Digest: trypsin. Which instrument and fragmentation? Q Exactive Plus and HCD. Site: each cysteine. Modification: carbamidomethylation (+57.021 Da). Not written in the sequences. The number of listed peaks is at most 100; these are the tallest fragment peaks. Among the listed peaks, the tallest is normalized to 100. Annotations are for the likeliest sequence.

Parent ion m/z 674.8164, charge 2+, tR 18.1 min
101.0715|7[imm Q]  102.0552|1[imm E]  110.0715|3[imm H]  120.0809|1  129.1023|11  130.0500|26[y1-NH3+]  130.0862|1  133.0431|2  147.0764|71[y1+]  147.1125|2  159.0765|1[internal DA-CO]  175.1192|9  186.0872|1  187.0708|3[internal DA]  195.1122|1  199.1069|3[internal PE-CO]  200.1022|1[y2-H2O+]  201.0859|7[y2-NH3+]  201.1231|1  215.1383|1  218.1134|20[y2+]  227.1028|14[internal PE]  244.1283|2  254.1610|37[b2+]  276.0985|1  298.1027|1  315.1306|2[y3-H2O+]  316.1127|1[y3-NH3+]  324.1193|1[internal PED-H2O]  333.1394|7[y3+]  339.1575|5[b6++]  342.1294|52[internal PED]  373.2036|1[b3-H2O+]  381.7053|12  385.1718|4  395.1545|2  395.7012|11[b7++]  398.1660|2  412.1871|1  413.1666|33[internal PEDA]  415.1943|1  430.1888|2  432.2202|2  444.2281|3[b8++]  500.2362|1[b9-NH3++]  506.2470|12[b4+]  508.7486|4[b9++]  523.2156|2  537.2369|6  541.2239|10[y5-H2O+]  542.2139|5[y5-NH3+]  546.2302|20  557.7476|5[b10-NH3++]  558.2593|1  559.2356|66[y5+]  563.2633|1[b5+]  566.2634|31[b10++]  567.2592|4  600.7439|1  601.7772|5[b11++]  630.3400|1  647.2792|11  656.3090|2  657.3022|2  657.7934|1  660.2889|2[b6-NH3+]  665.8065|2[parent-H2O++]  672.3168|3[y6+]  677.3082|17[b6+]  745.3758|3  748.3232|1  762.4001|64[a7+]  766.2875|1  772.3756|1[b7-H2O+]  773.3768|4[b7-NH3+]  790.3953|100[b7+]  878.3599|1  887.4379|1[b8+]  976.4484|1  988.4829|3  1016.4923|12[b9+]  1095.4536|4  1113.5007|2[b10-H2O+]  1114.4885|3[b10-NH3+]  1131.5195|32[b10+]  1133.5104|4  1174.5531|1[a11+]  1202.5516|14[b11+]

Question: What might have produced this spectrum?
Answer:
1. RPHDGNIPEDAQ 99%